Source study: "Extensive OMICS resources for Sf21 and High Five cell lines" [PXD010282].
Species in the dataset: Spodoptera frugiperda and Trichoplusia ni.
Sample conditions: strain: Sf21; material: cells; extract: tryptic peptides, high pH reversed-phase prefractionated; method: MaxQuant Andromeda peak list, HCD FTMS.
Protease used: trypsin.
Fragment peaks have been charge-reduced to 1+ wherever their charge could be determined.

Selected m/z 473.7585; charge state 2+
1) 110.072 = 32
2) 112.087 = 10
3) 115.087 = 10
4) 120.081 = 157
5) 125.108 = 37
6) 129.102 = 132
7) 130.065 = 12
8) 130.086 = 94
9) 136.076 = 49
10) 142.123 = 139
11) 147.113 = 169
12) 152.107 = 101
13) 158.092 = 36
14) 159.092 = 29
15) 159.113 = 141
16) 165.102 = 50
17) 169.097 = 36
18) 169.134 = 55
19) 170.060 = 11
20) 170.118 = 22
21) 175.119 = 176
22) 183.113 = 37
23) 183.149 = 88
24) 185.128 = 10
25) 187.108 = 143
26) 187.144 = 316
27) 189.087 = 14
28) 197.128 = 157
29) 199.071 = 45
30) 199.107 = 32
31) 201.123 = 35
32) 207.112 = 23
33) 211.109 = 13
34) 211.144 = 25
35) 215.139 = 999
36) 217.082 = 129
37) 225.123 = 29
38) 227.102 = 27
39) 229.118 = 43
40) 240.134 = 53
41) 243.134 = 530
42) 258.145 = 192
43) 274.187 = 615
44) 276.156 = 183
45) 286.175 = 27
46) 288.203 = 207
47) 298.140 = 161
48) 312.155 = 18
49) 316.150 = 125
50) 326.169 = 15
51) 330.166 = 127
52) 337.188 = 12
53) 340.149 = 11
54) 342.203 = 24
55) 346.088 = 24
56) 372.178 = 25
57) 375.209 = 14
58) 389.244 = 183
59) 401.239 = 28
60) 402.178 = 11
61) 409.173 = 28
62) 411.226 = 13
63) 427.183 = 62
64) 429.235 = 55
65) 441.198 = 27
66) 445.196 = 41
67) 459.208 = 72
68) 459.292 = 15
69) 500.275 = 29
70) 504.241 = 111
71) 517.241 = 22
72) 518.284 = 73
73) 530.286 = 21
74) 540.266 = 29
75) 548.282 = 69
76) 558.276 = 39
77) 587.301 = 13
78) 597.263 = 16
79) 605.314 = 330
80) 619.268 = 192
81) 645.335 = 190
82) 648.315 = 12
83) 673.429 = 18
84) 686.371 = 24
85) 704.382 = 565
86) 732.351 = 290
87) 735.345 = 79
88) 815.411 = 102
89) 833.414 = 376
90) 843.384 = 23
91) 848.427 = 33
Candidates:
- LEVSELEK, 0.99
Precursor error: +0.6 ppm | Bond coverage: 6 of 7 | Species: Spodoptera frugiperda | Neutral mass: 945.502 Da
Peak annotations:
129.10: y1-18
130.09: y1-17
147.11: y1
159.11: int(VS-28)
169.10: int(VS-18)
187.11: int(VS)
189.09: int(SE-28)
199.07: int(SE-18)
201.12: int(EV-28)
211.11: int(EV-18)
215.14: a2
217.08: int(SE)
225.12: b2-18
229.12: int(EV)
243.13: b2
258.15: y2-18
276.16: y2
298.14: int(EVS-18)
312.16: int(SEL-18)
316.15: int(EVS)
330.17: int(SEL)
342.20: b3
372.18: int(ELE)
389.24: y3
401.24: a4
411.23: b4-18
429.24: b4
445.20: int(EVSE)
459.21: int(SELE)
500.28: y4-18
518.28: y4
530.29: a5
540.27: b5-18
558.28: b5
587.30: y5-18
605.31: y5
686.37: y6-18
704.38: y6
815.41: y7-18